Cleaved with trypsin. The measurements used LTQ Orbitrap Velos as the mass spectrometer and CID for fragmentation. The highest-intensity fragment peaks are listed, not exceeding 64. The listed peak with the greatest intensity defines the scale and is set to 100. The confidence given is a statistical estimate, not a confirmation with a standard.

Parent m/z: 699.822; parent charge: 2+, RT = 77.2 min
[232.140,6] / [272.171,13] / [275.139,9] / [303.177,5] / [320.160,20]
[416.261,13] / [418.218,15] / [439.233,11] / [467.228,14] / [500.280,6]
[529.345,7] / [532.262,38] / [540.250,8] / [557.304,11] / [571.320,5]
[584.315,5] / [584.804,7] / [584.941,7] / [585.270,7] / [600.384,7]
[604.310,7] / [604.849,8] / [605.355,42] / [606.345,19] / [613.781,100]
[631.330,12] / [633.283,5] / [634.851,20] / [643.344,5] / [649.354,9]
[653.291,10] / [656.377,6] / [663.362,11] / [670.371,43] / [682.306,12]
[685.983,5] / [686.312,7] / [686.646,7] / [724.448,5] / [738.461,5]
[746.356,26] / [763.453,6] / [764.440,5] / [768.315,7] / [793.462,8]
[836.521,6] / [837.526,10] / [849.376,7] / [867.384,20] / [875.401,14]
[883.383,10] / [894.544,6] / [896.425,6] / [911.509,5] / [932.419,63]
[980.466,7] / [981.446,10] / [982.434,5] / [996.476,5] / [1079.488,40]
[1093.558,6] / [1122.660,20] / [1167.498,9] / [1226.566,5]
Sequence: TAFFGEDVNWGR
Assignment confidence: 99%
Could also be: nothing close
PTMs: none
Explained intensity: 50%
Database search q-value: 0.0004
Observed mass: 1397.629 Da
Residues whose order the peaks leave open: T1-A2, G11-R12
Fragment annotation: y10++ 613.781 | y8+ 932.419 | y9+ 1079.488 | y4+ 532.262 | y6+ 746.356 | b8+ 867.384 | b3+ 320.160 | y3+ 418.218 | b4+ 467.228 | y7+ 875.401 | y5+ 631.330 | a4+ 439.233 | b6+ 653.291 | b10+ 1167.498 | y9++ 540.250 | b7+ 768.315 | b8-H2O+ 849.376 | y2+ 232.140 | y10+ 1226.566